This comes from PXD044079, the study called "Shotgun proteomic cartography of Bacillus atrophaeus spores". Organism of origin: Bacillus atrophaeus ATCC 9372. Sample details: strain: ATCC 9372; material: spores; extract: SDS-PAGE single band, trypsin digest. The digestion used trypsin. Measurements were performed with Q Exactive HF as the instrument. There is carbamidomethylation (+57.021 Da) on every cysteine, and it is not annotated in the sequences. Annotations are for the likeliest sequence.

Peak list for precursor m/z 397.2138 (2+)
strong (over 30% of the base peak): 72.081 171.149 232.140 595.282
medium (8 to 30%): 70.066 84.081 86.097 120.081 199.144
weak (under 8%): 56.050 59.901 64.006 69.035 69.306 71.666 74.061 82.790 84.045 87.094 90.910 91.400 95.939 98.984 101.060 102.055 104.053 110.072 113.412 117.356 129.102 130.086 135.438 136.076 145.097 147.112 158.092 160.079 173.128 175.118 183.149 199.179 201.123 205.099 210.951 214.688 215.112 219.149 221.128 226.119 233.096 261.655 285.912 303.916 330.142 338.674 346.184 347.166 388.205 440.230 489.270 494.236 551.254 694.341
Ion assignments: 175.118 is y1 | 232.140 is y2 | 347.166 is y3 | 494.236 is y4 | 595.282 is y5 | 199.144 is b2 | 158.092 is y1-NH3 | 215.112 is y2-NH3 | 330.142 is y3-NH3 | 338.674 is y6-H2O^2 | 171.149 is a2 | 388.205 is p-H2O^2 | 173.128 is int(VT-CO) | 201.123 is int(VT) | 72.081 is Imm-V | 74.061 is Imm-T | 120.081 is Imm-F
ID: VVTFDGR
Reliability: 99%
Chemical formula: C35H56N10O11
Calculated monoisotopic mass: 792.4130 Da
Error: +0.1 ppm
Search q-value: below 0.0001
Taxon: Bacillus atrophaeus
Residues the ladder does not order: none